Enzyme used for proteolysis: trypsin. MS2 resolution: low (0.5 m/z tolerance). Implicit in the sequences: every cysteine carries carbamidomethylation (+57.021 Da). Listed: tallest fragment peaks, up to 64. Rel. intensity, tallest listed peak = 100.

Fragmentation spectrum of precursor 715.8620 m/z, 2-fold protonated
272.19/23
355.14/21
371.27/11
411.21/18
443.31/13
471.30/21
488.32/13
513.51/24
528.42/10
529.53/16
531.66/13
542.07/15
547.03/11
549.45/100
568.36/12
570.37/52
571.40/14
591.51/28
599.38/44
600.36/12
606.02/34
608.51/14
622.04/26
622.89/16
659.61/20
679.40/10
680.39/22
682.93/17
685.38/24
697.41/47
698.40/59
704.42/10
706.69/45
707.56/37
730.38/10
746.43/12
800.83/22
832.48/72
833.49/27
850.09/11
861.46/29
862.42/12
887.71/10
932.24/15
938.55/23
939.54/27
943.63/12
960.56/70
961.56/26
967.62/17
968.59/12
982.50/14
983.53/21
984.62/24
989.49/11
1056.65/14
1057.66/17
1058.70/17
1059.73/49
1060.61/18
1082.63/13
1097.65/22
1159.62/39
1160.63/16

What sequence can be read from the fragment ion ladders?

Precursor (2+) at m/z 715.8620: neutral mass 1429.709 Da.

Beginning at water plus a proton (19.018), read the y ions from the C-terminus:
y2 272.19: +253.17 = a gap that fits P + R (order open)
y3 371.27: +99.08 = V
y5 513.51: +142.24 = possibly A + A
y6 570.37: +56.86 = G
y7 685.38: +115.01 = D
y8 832.48: +147.10 = F
y9 960.56: +128.08 = K/Q
y10 1097.65: +137.09 = H
Last y ion to whole peptide (MH+): 333.07 = a gap that fits F + W, or M(+15.99) + W (order open)

For the b series, read from the N-terminus and start from a proton (1.007):
b? 471.30: +470.29 = a stretch that the mass alone does not identify
b? 599.38: +128.08 = K/Q
b? 746.43: +147.05 = F
b? 861.46: +115.03 = D
b? 989.49: +128.03 = a gap that fits K/Q, or A + G (order open)
b? 1159.62: +170.13 = a gap that fits A + V, or G + L/I (order open)
The gap from the last b ion to the whole peptide (MH+, less water) is 253.09, which corresponds to a gap that fits P + R (order open)

The complement of y 513.51 lies 71.28 from b 989.49: A
The complement of y 371.27 lies 70.96 from b 989.49: A

Reading, N- to C-terminus: <gap 333.07>H(K/Q)FDGAAV<gap 253.17> (unresolved stretches are given as masses).

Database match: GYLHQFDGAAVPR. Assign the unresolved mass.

333.07 Da is GYL, whose residues add up to 333.169.
253.17 Da is PR, whose residues add up to 253.154.
Peptide mass: 1429.710 Da (calculated).

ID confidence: almost certain, 99%
Interpreted peaks:
  272.19 y2
  371.27 y3
  513.51 y5
  570.37 y6
  685.38 y7
  832.48 y8
  960.56 y9
  1097.65 y10
  549.45 y10++
  606.02 y11++
  471.30 b4
  599.38 b5
  746.43 b6
  861.46 b7
  989.49 b9
  1159.62 b11
  443.31 a4
  706.69 parent-H2O++
  600.36 b5 13C
  833.49 y8 13C
  862.42 b7 13C
  961.56 y9 13C
  1160.63 b11 13C